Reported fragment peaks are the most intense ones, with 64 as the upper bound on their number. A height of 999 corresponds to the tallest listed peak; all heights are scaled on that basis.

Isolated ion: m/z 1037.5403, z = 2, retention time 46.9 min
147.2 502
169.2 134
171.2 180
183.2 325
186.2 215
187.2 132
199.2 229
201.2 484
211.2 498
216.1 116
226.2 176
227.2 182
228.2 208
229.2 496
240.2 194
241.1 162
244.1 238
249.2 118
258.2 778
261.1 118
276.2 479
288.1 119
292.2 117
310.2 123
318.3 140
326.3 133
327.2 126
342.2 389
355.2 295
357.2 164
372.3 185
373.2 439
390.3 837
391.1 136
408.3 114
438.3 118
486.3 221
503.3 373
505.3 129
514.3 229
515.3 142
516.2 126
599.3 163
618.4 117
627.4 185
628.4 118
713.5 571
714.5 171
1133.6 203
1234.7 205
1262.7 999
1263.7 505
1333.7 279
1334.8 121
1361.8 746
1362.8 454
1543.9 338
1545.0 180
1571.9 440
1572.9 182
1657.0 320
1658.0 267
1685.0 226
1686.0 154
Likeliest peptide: DILYEIDRDEVPLINEK, very strong
PTMs: none
Calculated monoisotopic mass: 2073.0630 Da
Explained intensity: 62%
Bond coverage: 10 of 16
Measured neutral mass: 2073.066 Da
Order taken from the database: D1-I2, E5-D9, P12-L13
Peak identities: 147.2 is y1, 201.2 is a2, 211.2 is b2-H2O, 229.2 is b2, 258.2 is y2-H2O, 276.2 is y2, 342.2 is b3, 372.3 is y3-H2O, 373.2 is y3-NH3, 390.3 is y3, 391.1 is y3 isotope, 486.3 is y4-NH3, 503.3 is y4, 505.3 is b4, 713.5 is y6, 714.5 is y6 isotope, 1133.6 is b9, 1262.7 is b10, 1263.7 is b10 isotope, 1333.7 is a11, 1361.8 is b11, 1362.8 is b11 isotope, 1571.9 is b13, 1572.9 is b13 isotope, 1685.0 is b14, 1686.0 is b14 isotope

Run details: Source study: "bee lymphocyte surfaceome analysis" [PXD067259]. The sample analysed here came from Apis mellifera. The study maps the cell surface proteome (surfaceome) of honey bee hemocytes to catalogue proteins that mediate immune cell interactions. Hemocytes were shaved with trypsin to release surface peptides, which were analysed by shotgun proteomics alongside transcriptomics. Experimental condition: material: hemocytes; extract: cell-surface tryptic shaving peptides. Proteins were digested with trypsin. The instrument was Orbitrap Exploris 240, and the fragmentation method was HCD. Expect fragment mass errors of up to 0.5 m/z.